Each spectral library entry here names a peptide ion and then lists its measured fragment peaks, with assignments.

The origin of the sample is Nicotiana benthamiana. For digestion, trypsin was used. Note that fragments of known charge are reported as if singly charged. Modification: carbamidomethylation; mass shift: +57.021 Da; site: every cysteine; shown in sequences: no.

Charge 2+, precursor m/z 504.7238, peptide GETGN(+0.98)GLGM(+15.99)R
102.055,4 <imm E>
123.080,3
129.102,10
131.081,5
141.066,17
147.065,6
147.113,7
149.045,35
150.044,6
151.042,4
159.076,37 <a2>
159.113,32
167.055,13
170.092,3
175.119,11 <y1>
181.061,3
187.071,41 <b2>
187.107,7
221.084,7
239.095,5
244.129,3
244.166,5
260.197,3
270.108,4 <b3-H2O>
274.187,6
281.048,44
288.119,5 <b3>
299.059,100
327.130,5 <b4-H2O>
327.965,4
342.016,7
344.975,7
345.973,16
347.228,4
359.028,8
360.027,14
361.169,5 <y7++>
370.689,5
379.175,20 <y3>
400.985,5
407.032,3
415.037,8
416.034,55
418.995,4
463.723,3
485.279,12
492.259,7 <y4>
549.281,15 <y5>
572.316,4
600.310,16 <y6-CH4SO>
636.314,5
657.331,24 <y7-CH4SO>
664.308,39 <y6>
703.320,3
721.329,43 <y7>
745.394,4
746.397,6
758.378,33 <y8-CH4SO>
804.367,17 <y8-H2O>
822.376,68 <y8>
869.369,5
908.419,5
972.418,5
990.429,12
Confidence: near certain, 99%